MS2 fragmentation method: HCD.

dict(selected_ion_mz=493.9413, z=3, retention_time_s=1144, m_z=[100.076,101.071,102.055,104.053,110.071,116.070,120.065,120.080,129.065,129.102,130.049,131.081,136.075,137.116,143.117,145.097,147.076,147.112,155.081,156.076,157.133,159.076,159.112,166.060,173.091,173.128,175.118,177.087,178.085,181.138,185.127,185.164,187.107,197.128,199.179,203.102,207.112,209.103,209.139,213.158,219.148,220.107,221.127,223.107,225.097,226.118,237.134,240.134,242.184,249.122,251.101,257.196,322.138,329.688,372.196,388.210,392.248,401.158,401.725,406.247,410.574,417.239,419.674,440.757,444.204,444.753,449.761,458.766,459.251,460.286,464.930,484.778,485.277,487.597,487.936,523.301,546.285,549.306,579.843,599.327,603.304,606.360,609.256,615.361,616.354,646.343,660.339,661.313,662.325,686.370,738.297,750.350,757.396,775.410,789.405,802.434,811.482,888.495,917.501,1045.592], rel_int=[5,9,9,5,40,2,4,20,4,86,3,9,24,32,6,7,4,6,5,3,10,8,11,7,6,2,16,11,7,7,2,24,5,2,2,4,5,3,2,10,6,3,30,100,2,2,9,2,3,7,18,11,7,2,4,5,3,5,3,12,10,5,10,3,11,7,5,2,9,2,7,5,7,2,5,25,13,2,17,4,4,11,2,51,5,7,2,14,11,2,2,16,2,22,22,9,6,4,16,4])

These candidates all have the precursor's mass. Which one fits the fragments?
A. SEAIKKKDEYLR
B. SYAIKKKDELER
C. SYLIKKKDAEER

Best fit: B
b and y ion matches: 1 for A, 13 for B and 3 for C.

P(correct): 99%
Matched peaks:
* 102.055 = imm(E)
* 136.075 = imm(Y)
* 175.118 = y1
* 223.107 = a2
* 251.101 = b2
* 322.138 = b3
* 410.574 = y10^3
* 417.239 = y3
* 458.766 = b8-H2O^2
* 459.251 = y7^2
* 464.930 = y11^3
* 487.936 = prec-H2O^3
* 523.301 = y8^2
* 546.285 = y4
* 579.843 = y9^2
* 606.360 = y10-H2O^2
* 615.361 = y10^2
* 661.313 = y5
* 789.405 = y6
* 917.501 = y7
* 1045.592 = y8